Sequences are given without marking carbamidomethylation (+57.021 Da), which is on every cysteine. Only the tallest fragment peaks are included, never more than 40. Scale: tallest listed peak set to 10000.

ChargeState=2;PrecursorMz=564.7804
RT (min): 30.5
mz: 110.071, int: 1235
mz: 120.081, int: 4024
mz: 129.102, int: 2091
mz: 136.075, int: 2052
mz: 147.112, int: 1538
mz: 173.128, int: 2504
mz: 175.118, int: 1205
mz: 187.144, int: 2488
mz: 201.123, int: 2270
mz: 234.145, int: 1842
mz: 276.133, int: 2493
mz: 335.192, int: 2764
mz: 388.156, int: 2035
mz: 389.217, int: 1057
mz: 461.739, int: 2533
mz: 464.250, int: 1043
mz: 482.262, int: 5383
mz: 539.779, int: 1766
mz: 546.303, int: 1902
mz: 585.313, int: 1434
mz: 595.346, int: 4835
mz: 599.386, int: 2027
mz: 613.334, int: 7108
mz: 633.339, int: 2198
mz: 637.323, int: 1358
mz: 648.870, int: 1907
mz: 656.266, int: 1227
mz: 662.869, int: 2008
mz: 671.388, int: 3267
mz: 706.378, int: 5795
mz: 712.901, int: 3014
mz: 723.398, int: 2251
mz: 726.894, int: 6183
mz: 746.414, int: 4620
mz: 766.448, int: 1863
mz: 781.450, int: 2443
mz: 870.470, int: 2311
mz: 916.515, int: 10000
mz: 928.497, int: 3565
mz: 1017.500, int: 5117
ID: EEFQIFTSK
P(correct): 99%
Modified residues: none
Monoisotopic mass: 1127.5499 Da
Precursor error: -3.2 ppm
Share of listed intensity explained: 30%
Bonds covered: 7 of 8
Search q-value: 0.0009
Protein: Uncharacterized protein (PPAR00522_LOCUS18889, A0A7S0VPD8)
Neutral mass: 1127.546 Da
Labelled peaks:
mz: 110.071, int: 1235 "?"
mz: 120.081, int: 4024 "imm. F"
mz: 129.102, int: 2091 "y1-H2O"
mz: 136.075, int: 2052 "?"
mz: 147.112, int: 1538 "y1"
mz: 173.128, int: 2504 "?"
mz: 175.118, int: 1205 "?"
mz: 187.144, int: 2488 "?"
mz: 201.123, int: 2270 "?"
mz: 234.145, int: 1842 "y2"
mz: 276.133, int: 2493 "?"
mz: 335.192, int: 2764 "y3"
mz: 388.156, int: 2035 "?"
mz: 389.217, int: 1057 "int. FQI"
mz: 461.739, int: 2533 "?"
mz: 464.250, int: 1043 "y4-H2O"
mz: 482.262, int: 5383 "y4"
mz: 539.779, int: 1766 "?"
mz: 546.303, int: 1902 "?"
mz: 585.313, int: 1434 "?"
mz: 595.346, int: 4835 "y5"
mz: 599.386, int: 2027 "?"
mz: 613.334, int: 7108 "?"
mz: 633.339, int: 2198 "?"
mz: 637.323, int: 1358 "?"
mz: 648.870, int: 1907 "?"
mz: 656.266, int: 1227 "?"
mz: 662.869, int: 2008 "?"
mz: 671.388, int: 3267 "?"
mz: 706.378, int: 5795 "y6-NH3"
mz: 712.901, int: 3014 "?"
mz: 723.398, int: 2251 "y6"
mz: 726.894, int: 6183 "?"
mz: 746.414, int: 4620 "?"
mz: 766.448, int: 1863 "?"
mz: 781.450, int: 2443 "?"
mz: 870.470, int: 2311 "y7"
mz: 916.515, int: 10000 "?"
mz: 928.497, int: 3565 "?"
mz: 1017.500, int: 5117 "?"

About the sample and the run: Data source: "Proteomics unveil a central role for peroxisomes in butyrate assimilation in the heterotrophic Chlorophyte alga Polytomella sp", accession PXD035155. The sample comes from Polytomella sp. SAG 198.80. Total cell proteins stacked in 12% SDS-PAGE, in-gel trypsin digestion; nanoLC-MS/MS on Ultimate 3000 RSLCnano with C18 column (80 min gradient) and Q Exactive HF; label-free MS1 quantification. Recorded for this sample: strain: SAG 198.80; material: cells; medium: HBP medium with butyrate (1 gC/L); time: exponential growth phase. Proteolysis: trypsin. Note that the instrument was Q Exactive HF.